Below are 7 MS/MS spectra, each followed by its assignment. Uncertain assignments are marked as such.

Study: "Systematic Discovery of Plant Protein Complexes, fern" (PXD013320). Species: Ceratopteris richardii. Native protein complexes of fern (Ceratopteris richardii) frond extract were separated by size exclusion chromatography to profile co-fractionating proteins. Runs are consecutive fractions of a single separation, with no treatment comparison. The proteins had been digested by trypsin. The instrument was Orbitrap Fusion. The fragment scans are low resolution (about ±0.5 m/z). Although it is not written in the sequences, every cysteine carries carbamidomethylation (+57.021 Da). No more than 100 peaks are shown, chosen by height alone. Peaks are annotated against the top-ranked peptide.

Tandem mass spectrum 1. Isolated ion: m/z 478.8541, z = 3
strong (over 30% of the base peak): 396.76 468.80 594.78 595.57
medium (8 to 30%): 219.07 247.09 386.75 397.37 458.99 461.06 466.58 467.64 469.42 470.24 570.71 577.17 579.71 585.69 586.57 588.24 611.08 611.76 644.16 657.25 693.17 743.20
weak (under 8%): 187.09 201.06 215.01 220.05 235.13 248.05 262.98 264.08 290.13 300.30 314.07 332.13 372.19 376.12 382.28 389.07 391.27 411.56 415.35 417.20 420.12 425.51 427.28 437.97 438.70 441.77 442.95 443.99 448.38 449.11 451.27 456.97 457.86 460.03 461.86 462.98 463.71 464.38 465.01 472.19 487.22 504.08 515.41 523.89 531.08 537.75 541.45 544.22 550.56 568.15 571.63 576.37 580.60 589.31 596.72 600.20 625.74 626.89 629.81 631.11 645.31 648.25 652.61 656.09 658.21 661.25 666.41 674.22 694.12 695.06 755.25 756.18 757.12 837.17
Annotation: no ion series assigned
Assignment: none found

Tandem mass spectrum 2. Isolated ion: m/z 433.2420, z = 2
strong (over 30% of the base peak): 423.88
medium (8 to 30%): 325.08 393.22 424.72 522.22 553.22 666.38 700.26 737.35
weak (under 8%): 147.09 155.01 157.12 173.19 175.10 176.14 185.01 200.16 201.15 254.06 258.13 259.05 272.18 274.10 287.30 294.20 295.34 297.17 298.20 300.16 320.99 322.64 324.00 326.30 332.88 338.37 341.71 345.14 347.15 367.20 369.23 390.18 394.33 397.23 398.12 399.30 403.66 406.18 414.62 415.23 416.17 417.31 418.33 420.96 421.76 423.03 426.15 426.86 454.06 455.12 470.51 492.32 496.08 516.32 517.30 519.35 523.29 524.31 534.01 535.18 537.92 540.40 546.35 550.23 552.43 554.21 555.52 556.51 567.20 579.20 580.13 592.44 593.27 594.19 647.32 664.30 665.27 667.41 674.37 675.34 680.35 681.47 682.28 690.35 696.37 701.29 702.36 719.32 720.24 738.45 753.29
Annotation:
* 423.88 = precursor-H2O^2
* 737.35 = y(7)
* 393.22 = y(3)
* 666.38 = y(6)
* 738.45 = y(7) isotope
* 147.09 = y(1)
* 719.32 = b(8)
* 394.33 = y(3) isotope
* 200.16 = b(3)
* 667.41 = y(6) isotope
Assignment: GAASSVFVK, moderate

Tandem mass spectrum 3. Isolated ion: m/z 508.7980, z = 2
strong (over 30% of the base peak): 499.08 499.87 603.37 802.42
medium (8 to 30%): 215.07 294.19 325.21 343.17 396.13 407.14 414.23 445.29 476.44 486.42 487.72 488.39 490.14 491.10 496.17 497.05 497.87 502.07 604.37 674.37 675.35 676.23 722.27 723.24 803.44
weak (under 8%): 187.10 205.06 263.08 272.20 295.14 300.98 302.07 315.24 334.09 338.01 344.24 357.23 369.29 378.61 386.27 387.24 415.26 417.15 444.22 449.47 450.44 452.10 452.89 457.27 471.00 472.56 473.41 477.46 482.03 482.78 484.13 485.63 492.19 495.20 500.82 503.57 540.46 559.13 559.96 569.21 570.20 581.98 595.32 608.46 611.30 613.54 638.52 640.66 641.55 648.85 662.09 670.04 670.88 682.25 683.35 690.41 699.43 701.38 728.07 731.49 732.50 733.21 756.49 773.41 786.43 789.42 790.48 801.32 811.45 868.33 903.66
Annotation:
* 499.87 = precursor-H2O^2
* 802.42 = y(8)
* 603.37 = y(5)
* 803.44 = y(8) isotope
* 674.37 = y(6)
* 414.23 = b(5)
* 343.17 = b(4)
* 215.07 = b(2)
* 604.37 = y(5) isotope
* 325.21 = b(4)-H2O
* 396.13 = b(5)-H2O
* 675.35 = y(6) isotope
* 415.26 = b(5) isotope
* 187.10 = a(2)
* 272.20 = b(3)
* 315.24 = a(4)
Assignment: LTGAAPAFLR, moderate

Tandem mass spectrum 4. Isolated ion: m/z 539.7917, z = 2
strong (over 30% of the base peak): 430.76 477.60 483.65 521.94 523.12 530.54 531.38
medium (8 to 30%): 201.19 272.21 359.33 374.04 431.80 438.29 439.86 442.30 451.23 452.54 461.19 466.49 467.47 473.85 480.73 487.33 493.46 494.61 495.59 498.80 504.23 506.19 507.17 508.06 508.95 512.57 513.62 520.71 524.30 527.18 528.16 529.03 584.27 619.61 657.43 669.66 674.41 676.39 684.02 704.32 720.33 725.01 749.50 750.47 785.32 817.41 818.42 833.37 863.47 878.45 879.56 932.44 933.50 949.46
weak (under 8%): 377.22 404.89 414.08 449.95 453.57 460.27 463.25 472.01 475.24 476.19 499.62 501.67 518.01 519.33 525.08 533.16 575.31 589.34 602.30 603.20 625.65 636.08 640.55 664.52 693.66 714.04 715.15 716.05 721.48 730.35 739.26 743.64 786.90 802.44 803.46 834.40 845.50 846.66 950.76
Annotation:
* 530.54 = precursor-H2O^2
* 430.76 = y(7)-H2O^2
* 749.50 = y(6)
* 878.45 = y(7)
* 720.33 = b(6)
* 932.44 = b(8)
* 439.86 = y(7)^2
* 359.33 = y(3)
* 201.19 = b(2)
* 833.37 = b(7)
* 879.56 = y(7) isotope
* 750.47 = y(6) isotope
* 602.30 = y(5)
* 721.48 = b(6) isotope
* 834.40 = b(7) isotope
Assignment: AEEFKDIVK, high

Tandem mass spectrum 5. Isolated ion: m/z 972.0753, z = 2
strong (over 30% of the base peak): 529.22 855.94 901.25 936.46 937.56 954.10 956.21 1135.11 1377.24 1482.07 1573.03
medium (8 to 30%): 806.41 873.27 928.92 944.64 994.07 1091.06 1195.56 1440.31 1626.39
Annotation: no ion series assigned
Assignment: unidentified

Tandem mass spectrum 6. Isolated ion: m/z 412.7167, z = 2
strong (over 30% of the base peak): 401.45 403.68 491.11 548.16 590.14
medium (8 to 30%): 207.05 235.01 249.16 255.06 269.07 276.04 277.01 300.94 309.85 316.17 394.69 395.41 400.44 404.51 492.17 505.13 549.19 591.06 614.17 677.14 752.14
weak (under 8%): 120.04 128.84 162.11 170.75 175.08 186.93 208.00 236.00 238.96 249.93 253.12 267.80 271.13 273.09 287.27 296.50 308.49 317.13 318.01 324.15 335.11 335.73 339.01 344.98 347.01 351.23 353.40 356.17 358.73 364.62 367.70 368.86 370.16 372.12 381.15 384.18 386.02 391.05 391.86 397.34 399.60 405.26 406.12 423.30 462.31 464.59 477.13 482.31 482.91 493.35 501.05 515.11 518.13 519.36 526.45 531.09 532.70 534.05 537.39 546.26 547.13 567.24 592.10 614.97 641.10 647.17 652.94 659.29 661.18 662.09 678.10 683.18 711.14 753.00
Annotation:
* 403.68 = precursor-H2O^2
* 590.14 = y(5)
* 491.11 = y(4)
* 235.01 = b(2)
* 591.06 = y(5) isotope
* 677.14 = y(6)
* 207.05 = a(2)
* 549.19 = b(5)
* 316.17 = b(3)-H2O
* 276.04 = y(2)
* 492.17 = y(4) isotope
* 678.10 = y(6) isotope
* 175.08 = y(1)
Assignment: FSVSQTR, high

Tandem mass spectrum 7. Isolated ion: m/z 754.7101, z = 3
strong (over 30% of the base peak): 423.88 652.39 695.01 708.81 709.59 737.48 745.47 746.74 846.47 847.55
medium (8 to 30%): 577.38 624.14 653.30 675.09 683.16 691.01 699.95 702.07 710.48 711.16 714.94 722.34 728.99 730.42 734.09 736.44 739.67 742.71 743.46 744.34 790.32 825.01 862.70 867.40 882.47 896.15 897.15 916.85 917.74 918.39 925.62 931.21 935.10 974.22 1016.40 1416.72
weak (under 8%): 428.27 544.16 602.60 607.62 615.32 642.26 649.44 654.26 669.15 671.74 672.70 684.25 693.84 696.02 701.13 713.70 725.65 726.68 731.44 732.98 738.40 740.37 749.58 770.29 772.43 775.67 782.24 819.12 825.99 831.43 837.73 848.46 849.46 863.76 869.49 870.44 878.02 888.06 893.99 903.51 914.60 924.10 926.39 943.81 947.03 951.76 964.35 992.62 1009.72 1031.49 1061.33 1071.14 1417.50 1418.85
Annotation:
* 846.47 = y(8)
* 708.81 = b(12)^2
* 847.55 = y(8) isotope
* 695.01 = y(13)-H2O^2
* 652.39 = b(11)^2
* 423.88 = y(8)^2
* 1416.72 = b(12)
* 882.47 = b(15)^2
* 1016.40 = y(10)
* 699.95 = b(12)-H2O^2
* 917.74 = b(16)^2
* 642.26 = b(5)
* 428.27 = y(4)
Assignment: LPFHM(+15.99)VDFGWGIPSYAGPVR, moderate